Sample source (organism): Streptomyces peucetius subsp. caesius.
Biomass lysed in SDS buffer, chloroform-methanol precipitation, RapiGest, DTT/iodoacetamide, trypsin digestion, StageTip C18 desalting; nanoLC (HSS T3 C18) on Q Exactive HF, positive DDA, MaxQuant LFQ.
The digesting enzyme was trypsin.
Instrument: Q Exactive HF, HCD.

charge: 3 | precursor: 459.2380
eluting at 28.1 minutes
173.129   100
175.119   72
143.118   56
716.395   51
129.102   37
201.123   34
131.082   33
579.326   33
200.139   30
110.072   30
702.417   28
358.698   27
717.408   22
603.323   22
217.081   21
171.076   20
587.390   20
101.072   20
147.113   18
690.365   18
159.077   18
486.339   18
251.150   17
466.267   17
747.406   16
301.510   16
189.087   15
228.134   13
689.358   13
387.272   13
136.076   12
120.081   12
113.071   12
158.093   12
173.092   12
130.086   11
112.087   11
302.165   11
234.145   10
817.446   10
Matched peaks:
175.119  y1
579.326  y5
358.698  y6++
159.077  b2
158.093  y1-NH3
131.082  a2
110.072  imm H
112.087  imm R-NH3
136.076  imm Y
Possible sequences:
#1 ASAETSIHAAVYR (strong, 90%)
Molecular formula: C59H94N18O20; Calculated mass: 1374.6892 Da; Precursor error: +2.2 ppm; Backbone bonds with an ion: 4 of 12; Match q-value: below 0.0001